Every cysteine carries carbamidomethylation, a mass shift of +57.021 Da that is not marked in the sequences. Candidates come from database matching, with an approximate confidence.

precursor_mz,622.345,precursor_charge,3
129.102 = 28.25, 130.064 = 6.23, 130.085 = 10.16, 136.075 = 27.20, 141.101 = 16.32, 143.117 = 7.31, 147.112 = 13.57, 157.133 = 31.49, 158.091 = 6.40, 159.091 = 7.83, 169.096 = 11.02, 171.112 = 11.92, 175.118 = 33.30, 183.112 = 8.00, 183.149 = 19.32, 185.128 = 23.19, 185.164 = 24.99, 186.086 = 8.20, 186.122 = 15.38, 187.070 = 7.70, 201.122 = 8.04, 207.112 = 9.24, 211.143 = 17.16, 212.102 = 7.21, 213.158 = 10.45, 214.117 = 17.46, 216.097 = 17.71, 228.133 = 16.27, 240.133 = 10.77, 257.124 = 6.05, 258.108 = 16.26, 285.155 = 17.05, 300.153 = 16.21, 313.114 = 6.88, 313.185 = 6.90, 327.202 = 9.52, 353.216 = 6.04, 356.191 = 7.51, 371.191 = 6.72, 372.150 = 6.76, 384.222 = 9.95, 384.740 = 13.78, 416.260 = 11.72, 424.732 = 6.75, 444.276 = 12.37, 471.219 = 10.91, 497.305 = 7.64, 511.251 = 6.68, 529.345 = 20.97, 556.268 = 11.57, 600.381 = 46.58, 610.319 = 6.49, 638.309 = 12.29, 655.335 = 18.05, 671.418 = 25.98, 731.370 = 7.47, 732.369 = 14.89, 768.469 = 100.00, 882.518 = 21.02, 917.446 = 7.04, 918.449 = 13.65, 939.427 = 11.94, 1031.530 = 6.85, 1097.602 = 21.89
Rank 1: LADAANVISQNPAALQLR
Confidence in the match: firm
Lower-ranked matches: none found
Backbone bonds with an ion: 13 of 17; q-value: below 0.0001; Protein: Protein QmcA (NITMOv2_0375, A0A0K2G754); Taxon: Nitrospira moscoviensis; Order taken from the database: L1-A2, A5-N6, S9-Q10, Q16-L17
Annotated peaks: 175.118: y1, 416.260: y3, 529.345: y4, 600.381: y5, 671.418: y6, 768.469: y7, 384.740: y7 2+, 882.518: y8, 1097.602: y10, 185.128: b2, 300.153: b3, 371.191: b4, 556.268: b6, 655.335: b7, 158.091: y1-NH3, 638.309: b7-NH3, 157.133: a2, 141.101: int PA-CO, 169.096: int PA, 183.112: int IS-H2O, 185.164: int VI-CO, 186.086: int AN, 186.122: int NV-CO, 187.070: int AD, 201.122: int IS, 212.102: int NP, 213.158: int VI, 214.117: int NV, 216.097: int SQ, 240.133: int PAA, 257.124: int AAN, 258.108: int ADA, 285.155: int ANV, 313.185: int ALQ, 327.202: int NVI, 353.216: int PAAL, 356.191: int AANV, 372.150: int DAAN, 384.222: int AALQ

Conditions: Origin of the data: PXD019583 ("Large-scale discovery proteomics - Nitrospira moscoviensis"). The sample was taken from Nitrospira moscoviensis. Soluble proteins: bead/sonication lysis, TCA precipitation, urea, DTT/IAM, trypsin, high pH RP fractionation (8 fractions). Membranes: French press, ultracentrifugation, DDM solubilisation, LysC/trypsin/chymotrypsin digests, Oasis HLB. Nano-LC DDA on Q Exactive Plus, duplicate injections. Digested with trypsin.